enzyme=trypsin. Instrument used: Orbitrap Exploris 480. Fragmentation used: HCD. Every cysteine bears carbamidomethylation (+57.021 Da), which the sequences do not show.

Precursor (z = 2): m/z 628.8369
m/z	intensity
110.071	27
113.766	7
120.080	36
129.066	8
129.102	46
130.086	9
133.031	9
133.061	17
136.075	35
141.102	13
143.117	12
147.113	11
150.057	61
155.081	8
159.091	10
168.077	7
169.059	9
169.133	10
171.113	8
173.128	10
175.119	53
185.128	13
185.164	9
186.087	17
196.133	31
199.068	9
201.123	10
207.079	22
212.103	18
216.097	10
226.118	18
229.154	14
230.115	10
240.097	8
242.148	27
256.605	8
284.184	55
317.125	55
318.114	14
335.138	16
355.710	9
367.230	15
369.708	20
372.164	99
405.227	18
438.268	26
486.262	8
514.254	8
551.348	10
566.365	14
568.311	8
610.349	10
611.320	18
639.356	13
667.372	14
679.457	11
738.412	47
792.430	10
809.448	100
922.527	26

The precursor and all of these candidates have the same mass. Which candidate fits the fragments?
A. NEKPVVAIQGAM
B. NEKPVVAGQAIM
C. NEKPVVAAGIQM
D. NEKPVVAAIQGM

The answer is D. Matched b and y ion counts: 5 for A, 5 for B, 7 for C and 10 for D.

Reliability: 99%
Interpreted peaks: y1 150.057, y2 207.079, a2 216.097, int(VAA) 242.148, y3-H2O 317.125, y3-NH3 318.114, y3 335.138, int(PVVA) 367.230, b7++ 369.708, b8++ 405.227, int(PVVAA) 438.268, int(PVVAAI) 551.348, b5 568.311, b6 667.372, b7 738.412, b8-NH3 792.430, b8 809.448, b9 922.527